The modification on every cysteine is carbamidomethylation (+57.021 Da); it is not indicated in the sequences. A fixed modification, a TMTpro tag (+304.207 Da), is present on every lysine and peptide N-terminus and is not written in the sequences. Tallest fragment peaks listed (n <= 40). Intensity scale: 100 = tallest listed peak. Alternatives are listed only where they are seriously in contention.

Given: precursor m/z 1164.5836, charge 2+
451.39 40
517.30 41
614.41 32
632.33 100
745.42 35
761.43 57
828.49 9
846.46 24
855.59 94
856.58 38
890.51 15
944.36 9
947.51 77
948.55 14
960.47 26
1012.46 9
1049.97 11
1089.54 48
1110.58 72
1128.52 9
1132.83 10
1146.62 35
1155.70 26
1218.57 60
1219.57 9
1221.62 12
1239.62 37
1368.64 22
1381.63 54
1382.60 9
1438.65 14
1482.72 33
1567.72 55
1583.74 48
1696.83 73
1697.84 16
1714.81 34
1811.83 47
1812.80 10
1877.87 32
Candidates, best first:
* PDDITNEEYGEFYK (prob. 99%)
Mods: only the fixed ones | Formula: C93[13C]14H156N18[15N]4O35 | Precursor error: +3.1 ppm | Explained intensity: 85% | Bond coverage: 12 of 13 | Observed mass: 2327.153 Da | Termini: one end was not made by the enzyme
Peaks accounted for:
451.39: y1
614.41: y2
761.43: y3
890.51: y4
947.51: y5
1110.58: y6
1239.62: y7
1368.64: y8
1482.72: y9
1583.74: y10
1696.83: y11
1811.83: y12
517.30: b2
632.33: b3
745.42: b4
846.46: b5
960.47: b6
1089.54: b7
1218.57: b8
1381.63: b9
1438.65: b10
1567.72: b11
1714.81: b12
1877.87: b13
1221.62: y7-H2O
828.49: b5-H2O
1155.70: p-H2O^2+
948.55: y5 isotope
1219.57: b8 isotope
1382.60: b9 isotope
1697.84: y11 isotope
1812.80: y12 isotope

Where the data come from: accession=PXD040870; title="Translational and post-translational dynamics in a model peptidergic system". Taxonomy: Rattus norvegicus. Proteome and phosphoproteome of rat supraoptic nucleus (neuronal cell bodies) and neurointermediate lobe (axonal terminals) were compared between control rats and rats water-deprived for 48 hours. Samples were TMTpro 16-plex labelled, pooled and fractionated by high pH reversed-phase chromatography before LC-MS/MS. Experimental condition: strain: Sprague Dawley; material: supraoptic nucleus (neuronal cell bodies); group: treatments mixed within TMT plex: control and 48 h water deprivation; fraction: 13. Digestion protease: trypsin. Setup: Orbitrap Fusion Lumos, CID. The fragment scans are low resolution (about ±0.5 m/z).